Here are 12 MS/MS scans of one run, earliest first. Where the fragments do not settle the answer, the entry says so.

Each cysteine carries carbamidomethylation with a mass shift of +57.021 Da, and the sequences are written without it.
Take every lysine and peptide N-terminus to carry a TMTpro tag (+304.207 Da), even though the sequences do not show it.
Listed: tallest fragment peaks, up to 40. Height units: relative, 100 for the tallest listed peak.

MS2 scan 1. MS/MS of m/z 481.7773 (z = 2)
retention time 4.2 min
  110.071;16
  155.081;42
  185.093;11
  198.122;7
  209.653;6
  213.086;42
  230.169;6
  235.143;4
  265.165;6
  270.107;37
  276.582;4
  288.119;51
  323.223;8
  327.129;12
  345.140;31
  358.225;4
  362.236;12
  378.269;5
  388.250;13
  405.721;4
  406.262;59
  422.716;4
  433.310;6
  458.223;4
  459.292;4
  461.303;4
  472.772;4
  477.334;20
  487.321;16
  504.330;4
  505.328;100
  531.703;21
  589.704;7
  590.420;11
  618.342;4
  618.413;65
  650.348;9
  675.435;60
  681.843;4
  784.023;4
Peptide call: TVIGPDG
Assignment confidence: fairly confident
Mods: only the fixed ones
Elemental formula: C36[13C]7H72N8[15N]2O14
Theoretical neutral mass: 961.5405 Da
Organism: Homo sapiens
Specificity: one end was not made by the enzyme
Order not fixed by the main ion series: P5-G7
Assignments:
155.081,GP internal
185.093,PD-28 internal
213.086,PD internal
270.107,y3-18
288.119,y3
327.129,y4-18
345.140,y4
378.269,a1
406.262,b1
458.223,y5
472.772,prec-18^2
477.334,a2
487.321,b2-18
505.328,b2
590.420,a3
618.413,b3
675.435,b4

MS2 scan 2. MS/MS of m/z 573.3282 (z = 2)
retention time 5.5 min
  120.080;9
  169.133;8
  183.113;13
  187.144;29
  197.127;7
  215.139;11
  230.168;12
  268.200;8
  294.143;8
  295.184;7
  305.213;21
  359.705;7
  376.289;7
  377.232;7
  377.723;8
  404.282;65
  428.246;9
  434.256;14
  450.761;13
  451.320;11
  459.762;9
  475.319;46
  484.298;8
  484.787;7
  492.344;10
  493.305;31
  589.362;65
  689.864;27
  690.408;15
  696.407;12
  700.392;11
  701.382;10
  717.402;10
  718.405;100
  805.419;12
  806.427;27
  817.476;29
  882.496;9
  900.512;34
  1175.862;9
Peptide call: VANEVT[-18.0106]LN
Assignment confidence: fairly confident
Mods: dehydration on T6
Elemental formula: C44[13C]7H85N11[15N]2O16
Theoretical neutral mass: 1144.6413 Da
Organism: Homo sapiens
Order not fixed by the main ion series: L7-N8
Assignments:
169.133,T[-18.0106]L-28 internal
183.113,VT[-18.0106] internal
197.127,T[-18.0106]L internal
305.213,intact tag
376.289,a1
404.282,b1
428.246,y4
475.319,b2
589.362,b3
690.408,a4
700.392,b4-18
701.382,b4-17
718.405,b4
817.476,b5
882.496,b6-18
900.512,b6

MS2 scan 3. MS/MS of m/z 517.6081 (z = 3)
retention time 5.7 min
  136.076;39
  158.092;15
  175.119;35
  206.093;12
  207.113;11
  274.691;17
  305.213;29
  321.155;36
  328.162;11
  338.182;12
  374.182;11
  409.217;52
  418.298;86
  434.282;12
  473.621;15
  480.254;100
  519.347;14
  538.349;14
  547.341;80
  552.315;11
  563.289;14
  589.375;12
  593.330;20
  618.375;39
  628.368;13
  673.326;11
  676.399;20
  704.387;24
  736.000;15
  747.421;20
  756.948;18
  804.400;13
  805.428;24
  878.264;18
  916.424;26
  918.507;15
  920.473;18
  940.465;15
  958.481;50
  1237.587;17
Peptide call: LEAENN[-17.0265]LAAYR
Assignment confidence: leaning
Could also be: LEAEN[-17.0265]NLAAYR (doubtful)
Assignments, assuming the first:
136.076,Y immonium
158.092,y1-17
175.119,y1
305.213,intact tag
321.155,y2-17
338.182,y2
409.217,y3
418.298,b1
480.254,y4
519.347,a2
547.341,b2
618.375,b3
673.326,y6-17
747.421,b4
804.400,y7
916.424,y8-17
940.465,b6-18
958.481,b6

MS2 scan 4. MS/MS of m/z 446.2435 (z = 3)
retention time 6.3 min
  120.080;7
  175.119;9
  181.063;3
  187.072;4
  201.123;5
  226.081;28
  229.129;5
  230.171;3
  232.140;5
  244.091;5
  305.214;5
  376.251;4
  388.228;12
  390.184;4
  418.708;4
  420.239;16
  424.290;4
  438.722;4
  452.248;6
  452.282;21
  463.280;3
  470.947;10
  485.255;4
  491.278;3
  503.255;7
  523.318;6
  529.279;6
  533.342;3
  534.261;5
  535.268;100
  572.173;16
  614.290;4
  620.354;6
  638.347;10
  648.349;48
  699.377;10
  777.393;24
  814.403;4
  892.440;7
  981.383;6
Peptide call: FADLT[-18.0106]DAAAR
Assignment confidence: fairly confident
Could also be: FADLTD[-18.0106]AAAR (doubtful)
Mods: dehydration on T5
Elemental formula: C53[13C]7H94N14[15N]2O18
Theoretical neutral mass: 1335.7108 Da
Organism: Homo sapiens
Order not fixed by the main ion series: L4-T5
Assignments, assuming the first:
120.080,F immonium
175.119,y1
229.129,y2-17
305.214,intact tag
388.228,y4
424.290,a1
452.282,b1
503.255,y5
523.318,b2
638.347,b3
699.377,y7
814.403,y8

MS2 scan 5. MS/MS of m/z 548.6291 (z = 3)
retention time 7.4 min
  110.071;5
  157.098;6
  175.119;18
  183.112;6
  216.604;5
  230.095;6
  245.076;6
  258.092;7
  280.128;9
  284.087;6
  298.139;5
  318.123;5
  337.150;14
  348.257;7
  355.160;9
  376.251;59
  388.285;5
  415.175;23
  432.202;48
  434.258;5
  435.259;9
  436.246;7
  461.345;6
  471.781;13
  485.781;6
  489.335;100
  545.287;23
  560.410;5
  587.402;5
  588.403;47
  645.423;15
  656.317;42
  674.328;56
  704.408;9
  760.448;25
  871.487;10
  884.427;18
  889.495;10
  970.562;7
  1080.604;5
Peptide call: no confident match

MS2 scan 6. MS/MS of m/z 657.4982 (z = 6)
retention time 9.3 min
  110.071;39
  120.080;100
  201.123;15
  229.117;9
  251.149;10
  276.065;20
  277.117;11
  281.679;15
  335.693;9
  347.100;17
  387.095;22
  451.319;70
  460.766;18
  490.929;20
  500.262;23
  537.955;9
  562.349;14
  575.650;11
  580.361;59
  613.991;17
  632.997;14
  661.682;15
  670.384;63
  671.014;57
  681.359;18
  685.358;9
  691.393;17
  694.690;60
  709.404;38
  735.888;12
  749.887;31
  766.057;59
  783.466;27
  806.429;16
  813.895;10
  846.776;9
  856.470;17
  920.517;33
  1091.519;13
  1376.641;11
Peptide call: HIDIHPENTHILDGNAVDLQAECDAFEEK via the M+1 peak
Assignment confidence: confident
Mods: only the fixed ones
Elemental formula: C158[13C]14H266N42[15N]4O57S
Theoretical neutral mass: 3937.9402 Da
Organism: Homo sapiens
Order not fixed by the main ion series: H1-D3, P6-T9, V17-D18, L19-A25
Assignments:
110.071,H immonium
120.080,F immonium
201.123,ID-28 internal
229.117,ID internal
251.149,IH internal
276.065,CD internal
277.117,FE internal
281.679,y2-18^2
335.693,b3^2
347.100,CDA internal
451.319,y1
460.766,b5^2
500.262,b10^3
537.955,b11^3
562.349,y2-18
575.650,b12^3
580.361,y2
613.991,b13^3
632.997,b14^3
670.384,b3
671.014,b15^3
681.359,b9^2
691.393,y3-18
694.690,b16^3
709.404,y3
749.887,b10^2
766.057,b18^3
783.466,b4
806.429,b11^2
856.470,y4
920.517,b5

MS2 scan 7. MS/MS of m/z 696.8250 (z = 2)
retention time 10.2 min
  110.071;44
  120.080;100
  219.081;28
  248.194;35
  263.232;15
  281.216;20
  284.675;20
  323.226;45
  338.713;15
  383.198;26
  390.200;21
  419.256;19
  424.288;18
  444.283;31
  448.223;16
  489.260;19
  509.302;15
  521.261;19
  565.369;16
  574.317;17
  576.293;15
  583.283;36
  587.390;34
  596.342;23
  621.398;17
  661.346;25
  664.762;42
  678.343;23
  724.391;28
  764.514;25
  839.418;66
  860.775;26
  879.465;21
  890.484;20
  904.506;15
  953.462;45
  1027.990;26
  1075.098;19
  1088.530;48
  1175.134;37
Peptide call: FGSQDMADFA
Assignment confidence: doubtful
Assignments:
120.080,F immonium
424.288,a1
509.302,b2
596.342,b3
724.391,b4
839.418,b5

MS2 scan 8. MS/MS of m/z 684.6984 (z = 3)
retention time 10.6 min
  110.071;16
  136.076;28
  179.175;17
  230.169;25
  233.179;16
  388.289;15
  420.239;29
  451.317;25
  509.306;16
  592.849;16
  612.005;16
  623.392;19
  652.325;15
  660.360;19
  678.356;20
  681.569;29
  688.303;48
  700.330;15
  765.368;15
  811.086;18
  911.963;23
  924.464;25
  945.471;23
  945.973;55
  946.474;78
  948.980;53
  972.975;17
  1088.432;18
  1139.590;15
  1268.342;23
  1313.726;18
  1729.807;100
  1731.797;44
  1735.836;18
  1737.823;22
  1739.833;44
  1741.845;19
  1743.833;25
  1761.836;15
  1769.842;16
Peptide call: DMTSEQLDEILK + a sodium ion in place of a proton (+21.982 Da) (site open)
Assignment confidence: tentative
Assignments:
420.239,b1
451.317,y1
652.325,b3
1313.726,y8

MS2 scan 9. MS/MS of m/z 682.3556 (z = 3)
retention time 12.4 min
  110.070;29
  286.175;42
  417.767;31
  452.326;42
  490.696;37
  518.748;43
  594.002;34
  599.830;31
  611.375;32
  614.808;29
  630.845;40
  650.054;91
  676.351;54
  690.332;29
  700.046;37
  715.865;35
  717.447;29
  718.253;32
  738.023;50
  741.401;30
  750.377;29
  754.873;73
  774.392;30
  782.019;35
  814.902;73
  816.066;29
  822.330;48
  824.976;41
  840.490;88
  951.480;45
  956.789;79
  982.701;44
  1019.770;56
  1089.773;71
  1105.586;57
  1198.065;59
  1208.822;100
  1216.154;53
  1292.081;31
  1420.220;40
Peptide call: LADLMEQHQEELATI
Assignment confidence: tentative
Assignments:
110.070,H immonium
286.175,y3-18
676.351,prec-18^3
717.447,b4
750.377,b10^2
814.902,b11^2
1105.586,b7

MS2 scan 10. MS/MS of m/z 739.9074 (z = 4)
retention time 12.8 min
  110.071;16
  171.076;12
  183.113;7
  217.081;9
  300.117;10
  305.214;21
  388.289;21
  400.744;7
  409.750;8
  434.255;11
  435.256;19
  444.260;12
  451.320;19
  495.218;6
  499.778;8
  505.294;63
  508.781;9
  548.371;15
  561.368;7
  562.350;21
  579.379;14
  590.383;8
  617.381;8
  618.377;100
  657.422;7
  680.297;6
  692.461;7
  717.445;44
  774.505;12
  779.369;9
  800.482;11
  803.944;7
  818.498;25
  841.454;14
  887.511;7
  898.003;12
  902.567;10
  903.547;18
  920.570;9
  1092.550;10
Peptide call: EAIVTS[-18.0106]EELGQDLEHVEVLQK
Assignment confidence: doubtful
Assignments:
110.071,H immonium
171.076,TS[-18.0106] internal
300.117,TS[-18.0106]E internal
305.214,intact tag
434.255,b1
451.320,y1
495.218,DLEH internal
505.294,b2
561.368,y2-18
562.350,y2-17
579.379,y2
590.383,a3
618.377,b3
692.461,y3
717.445,b4
774.505,y4-17
800.482,b5-18
818.498,b5
841.454,y12-17^2
887.511,b6
898.003,y13-17^2
902.567,y5-18
903.547,y5-17
920.570,y5

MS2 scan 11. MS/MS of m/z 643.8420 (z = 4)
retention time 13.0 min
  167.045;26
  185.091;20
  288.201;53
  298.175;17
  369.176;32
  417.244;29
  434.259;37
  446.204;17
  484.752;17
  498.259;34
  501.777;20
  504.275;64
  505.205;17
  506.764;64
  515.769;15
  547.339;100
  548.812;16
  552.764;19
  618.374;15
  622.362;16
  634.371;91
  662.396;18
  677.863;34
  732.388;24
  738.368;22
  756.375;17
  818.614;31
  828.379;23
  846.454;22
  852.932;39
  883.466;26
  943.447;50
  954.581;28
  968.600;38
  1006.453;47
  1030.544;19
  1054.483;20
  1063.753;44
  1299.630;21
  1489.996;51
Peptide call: EISPDT[-18.0106]TLLDLQNNDISELR
Assignment confidence: doubtful
Could also be: EISPDTT[-18.0106]LLDLQNNDISELR (doubtful)
Assignments, assuming the first:
288.201,y2
298.175,ISP internal
417.244,y3
434.259,b1
504.275,y4
547.339,b2
634.371,b3
732.388,y6
846.454,b5
943.447,y8-17
1030.544,b7
1299.630,y11-17

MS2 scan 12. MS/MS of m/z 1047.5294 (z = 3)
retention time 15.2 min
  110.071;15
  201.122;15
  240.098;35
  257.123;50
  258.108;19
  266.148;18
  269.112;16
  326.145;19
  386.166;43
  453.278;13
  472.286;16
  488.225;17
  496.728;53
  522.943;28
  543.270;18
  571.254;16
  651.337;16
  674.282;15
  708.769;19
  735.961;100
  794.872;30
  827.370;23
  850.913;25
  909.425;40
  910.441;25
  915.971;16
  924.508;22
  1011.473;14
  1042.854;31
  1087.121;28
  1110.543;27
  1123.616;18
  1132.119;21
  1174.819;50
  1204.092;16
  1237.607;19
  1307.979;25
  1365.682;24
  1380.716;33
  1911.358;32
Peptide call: SEEMQTVQQEQLLQETQALQQSFL
Assignment confidence: tentative
Assignments:
909.425,b5
1237.607,b8
1365.682,b9

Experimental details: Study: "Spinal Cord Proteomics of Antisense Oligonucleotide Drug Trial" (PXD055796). The sample comes from Homo sapiens. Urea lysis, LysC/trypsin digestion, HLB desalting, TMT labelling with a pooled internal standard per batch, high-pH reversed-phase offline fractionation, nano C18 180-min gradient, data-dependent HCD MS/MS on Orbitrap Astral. The protease used was trypsin. MS/MS on Orbitrap Astral, fragmentation by HCD.